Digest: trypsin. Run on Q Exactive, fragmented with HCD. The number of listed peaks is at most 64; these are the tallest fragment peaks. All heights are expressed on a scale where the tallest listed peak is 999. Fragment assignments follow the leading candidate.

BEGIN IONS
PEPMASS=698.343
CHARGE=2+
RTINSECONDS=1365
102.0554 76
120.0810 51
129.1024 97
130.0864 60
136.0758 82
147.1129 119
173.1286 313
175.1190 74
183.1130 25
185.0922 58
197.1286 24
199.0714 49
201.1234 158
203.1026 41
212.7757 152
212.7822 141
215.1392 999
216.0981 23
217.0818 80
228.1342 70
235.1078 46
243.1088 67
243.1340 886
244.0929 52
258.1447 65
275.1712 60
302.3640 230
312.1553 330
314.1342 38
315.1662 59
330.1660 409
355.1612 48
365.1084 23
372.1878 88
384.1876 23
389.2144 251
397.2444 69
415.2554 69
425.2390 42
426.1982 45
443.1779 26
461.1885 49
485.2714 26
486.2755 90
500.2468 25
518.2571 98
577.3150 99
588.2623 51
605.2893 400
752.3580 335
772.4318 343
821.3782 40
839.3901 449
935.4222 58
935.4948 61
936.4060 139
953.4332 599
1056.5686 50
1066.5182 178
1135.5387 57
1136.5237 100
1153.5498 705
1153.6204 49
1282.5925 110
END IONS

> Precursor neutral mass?
A neutral mass of 1394.671 Da follows from (m/z − 1.00728) × 2.

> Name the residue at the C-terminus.
Lysine, symbol K.

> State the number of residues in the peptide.
A total of 12 residues.

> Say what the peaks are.
215.1392 -> a2, 243.1340 -> b2, 1153.5498 -> y10, 953.4332 -> y8, 839.3901 -> y7, 330.1660 -> b3, 605.2893 -> y5, 752.3580 -> y6, 312.1553 -> b3-H2O, 173.1286 -> SL-CO internal, 389.2144 -> y3, 1066.5182 -> y9, 201.1234 -> SL internal, 936.4060 -> y8-NH3, 147.1129 -> y1, 1282.5925 -> y11, 1136.5237 -> y10-NH3, 518.2571 -> y4, 129.1024 -> y1-H2O, 372.1878 -> y3-NH3, 217.0818 -> ES internal, 102.0554 -> imm E, 228.1342 -> LN internal, 243.1088 -> NQ internal, 258.1447 -> y2-NH3, 130.0864 -> y1-NH3, 275.1712 -> y2, 315.1662 -> SLN internal, 935.4222 -> y8-H2O, 1135.5387 -> y10-H2O, 244.0929 -> EN internal, 588.2623 -> y5-NH3, 120.0810 -> imm F, 199.0714 -> ES-H2O internal, 235.1078 -> SF internal, 425.2390 -> b4-H2O, 821.3782 -> y7-H2O, 183.1130 -> SL-H2O internal, 500.2468 -> y4-H2O, 216.0981 -> EN-CO internal

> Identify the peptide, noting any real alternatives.
- IESLNSFSENQK: 0.99

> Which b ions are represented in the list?
b2 and b3.

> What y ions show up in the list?
y1, y2, y3, y4, y5, y6, y7, y8, y9, y10 and y11.

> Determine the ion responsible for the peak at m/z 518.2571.
m/z 518.2571 corresponds to y4, i.e. the last 4 residues (ENQK), charge 1+.